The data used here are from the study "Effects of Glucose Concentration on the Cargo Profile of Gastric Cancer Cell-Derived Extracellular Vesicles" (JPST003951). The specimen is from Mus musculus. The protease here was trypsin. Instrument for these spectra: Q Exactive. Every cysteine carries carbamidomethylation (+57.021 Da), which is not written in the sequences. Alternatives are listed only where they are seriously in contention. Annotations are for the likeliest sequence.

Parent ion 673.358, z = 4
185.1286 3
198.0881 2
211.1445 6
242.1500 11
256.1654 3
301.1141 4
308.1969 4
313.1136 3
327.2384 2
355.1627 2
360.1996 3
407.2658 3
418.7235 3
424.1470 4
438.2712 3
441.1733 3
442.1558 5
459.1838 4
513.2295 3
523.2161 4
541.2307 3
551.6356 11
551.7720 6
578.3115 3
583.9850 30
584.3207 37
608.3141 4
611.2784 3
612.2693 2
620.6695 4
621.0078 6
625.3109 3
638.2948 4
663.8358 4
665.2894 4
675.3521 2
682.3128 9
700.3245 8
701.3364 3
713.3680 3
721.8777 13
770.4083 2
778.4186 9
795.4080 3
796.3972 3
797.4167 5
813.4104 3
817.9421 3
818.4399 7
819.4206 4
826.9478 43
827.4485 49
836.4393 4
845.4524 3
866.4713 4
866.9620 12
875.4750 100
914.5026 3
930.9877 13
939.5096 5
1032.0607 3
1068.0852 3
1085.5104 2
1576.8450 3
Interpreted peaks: y7+ (836.4393), y7++ (418.7235), y9++ +HE (551.7720), y10++ +L (608.3141), y12++ +VQ (721.8777), y13++ +L (778.4186), y14++ +P (826.9478), y14+++ (551.6356), y15++ +P (875.4750), y15+++ (583.9850), y16++ +Q (939.5096), b5+ (459.1838), b8+ +VAA (700.3245), b9+ +L (813.4104), y4-NH3+ (578.3115), y5-NH3+ (675.3521), y7-NH3+ (819.4206), y9-NH3+ (1085.5104), y11-NH3++ (663.8358), y12-NH3++ (713.3680), y14-H2O++ (817.9421), y15-H2O++ (866.4713), y15-NH3++ (866.9620), y16-NH3++ (930.9877), b3-H2O+ (198.0881), b4-NH3+ (313.1136), b5-H2O+ (441.1733), b5-NH3+ (442.1558), b6-NH3+ (541.2307), b7-H2O+ (611.2784), b7-NH3+ (612.2693), b8-H2O+ (682.3128), b9-H2O+ (795.4080), int. AL (185.1286), int. PL (211.1445), int. LQ (242.1500), int. AAL (256.1654), int. GNE (301.1141), int. PPL (308.1969), int. PPLV (407.2658), int. PLVQ (438.2712), y15+++ isotope (584.3207), y14++ isotope (827.4485)
Sequences that fit:
#1 GTGNEVAALQPPLVQLHEGSPYTRR | highly likely, 90%
Formula: C117H188N36O37 | Theoretical neutral mass: 2689.3936 Da | Share of listed intensity explained: 86% | Observed mass: 2689.403 Da